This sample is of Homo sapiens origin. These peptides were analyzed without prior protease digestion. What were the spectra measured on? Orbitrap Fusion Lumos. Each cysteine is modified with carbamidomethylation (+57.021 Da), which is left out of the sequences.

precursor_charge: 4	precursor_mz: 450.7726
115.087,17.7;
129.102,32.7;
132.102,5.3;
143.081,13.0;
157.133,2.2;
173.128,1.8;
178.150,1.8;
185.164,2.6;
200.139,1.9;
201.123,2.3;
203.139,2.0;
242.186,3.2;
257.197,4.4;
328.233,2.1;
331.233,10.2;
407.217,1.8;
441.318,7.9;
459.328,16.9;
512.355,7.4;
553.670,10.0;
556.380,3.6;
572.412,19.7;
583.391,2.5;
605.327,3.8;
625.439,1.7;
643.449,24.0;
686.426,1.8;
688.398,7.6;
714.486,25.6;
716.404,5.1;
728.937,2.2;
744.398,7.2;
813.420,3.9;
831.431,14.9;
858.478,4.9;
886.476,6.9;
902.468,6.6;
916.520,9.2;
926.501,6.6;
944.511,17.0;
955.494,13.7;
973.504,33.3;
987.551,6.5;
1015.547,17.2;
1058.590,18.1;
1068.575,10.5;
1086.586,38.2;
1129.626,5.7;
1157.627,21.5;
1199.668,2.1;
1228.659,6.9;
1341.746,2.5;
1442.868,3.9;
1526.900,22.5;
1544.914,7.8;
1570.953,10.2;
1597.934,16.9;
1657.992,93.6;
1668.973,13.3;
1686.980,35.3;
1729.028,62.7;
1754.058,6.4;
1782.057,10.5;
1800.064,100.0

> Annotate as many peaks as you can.
115.087 a2
132.102 y1
143.081 b2
173.128 int SL-CO
200.139 int KA
201.123 int SL
203.139 y2
242.186 int LK
257.197 int KK
328.233 int KKA
331.233 y3
441.318 y4-H2O
459.328 y4
572.412 y5
643.449 y6
714.486 y7
858.478 a9
886.476 b9
955.494 b10-H2O
973.504 b10
1058.590 a11
1068.575 b11-H2O
1086.586 b11
1129.626 a12
1157.627 b12
1228.659 b13
1341.746 b14
1442.868 y14
1570.953 y15
1597.934 b16
1657.992 y16
1668.973 b17
1729.028 y17
1800.064 prec

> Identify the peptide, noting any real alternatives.
AASKERSGVSLAALKKAL, probability 99%

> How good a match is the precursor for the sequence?
Compared with the calculated m/z (450.7730), the error amounts to -0.9 ppm.

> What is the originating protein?
Histone H1.4 (H1-4, P10412), residues 49 to 66 (not unique: other genes encoding it, 2).